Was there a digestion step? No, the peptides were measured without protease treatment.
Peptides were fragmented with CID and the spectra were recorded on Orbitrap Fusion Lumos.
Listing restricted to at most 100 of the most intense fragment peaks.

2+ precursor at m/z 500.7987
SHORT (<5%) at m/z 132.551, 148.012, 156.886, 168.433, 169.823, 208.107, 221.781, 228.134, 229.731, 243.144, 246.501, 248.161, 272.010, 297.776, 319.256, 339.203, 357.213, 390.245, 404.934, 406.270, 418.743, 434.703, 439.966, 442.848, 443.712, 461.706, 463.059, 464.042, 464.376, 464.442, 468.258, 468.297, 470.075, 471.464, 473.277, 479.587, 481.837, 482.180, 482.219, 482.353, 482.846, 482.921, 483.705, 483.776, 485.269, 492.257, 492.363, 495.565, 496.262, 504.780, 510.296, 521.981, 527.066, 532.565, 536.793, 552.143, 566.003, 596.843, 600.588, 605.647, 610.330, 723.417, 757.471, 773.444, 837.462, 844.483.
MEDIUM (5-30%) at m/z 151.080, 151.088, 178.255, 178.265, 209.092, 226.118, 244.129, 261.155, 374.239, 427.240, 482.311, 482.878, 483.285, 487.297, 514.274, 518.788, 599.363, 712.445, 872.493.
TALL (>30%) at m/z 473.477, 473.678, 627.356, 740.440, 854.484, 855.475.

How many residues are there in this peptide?
It has 9 residues.

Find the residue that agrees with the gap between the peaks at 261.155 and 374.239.
Observed 113.084, residue mass 113.084, matched to leucine or isoleucine (L/I).

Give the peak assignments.
228.134 LN internal, 243.144 y2-H2O, 244.129 y2-NH3, 261.155 y2, 357.213 y3-NH3, 374.239 y3, 418.743 b8-H2O^2, 427.240 b4, 496.262 b5-H2O, 514.274 b5, 599.363 a6, 610.330 b6-NH3, 627.356 b6, 712.445 a7, 723.417 b7-NH3, 740.440 b7, 773.444 y7, 837.462 b8-NH3, 844.483 y8, 854.484 b8

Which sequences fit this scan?
RAAQSLLNK
Reliability: high, 99%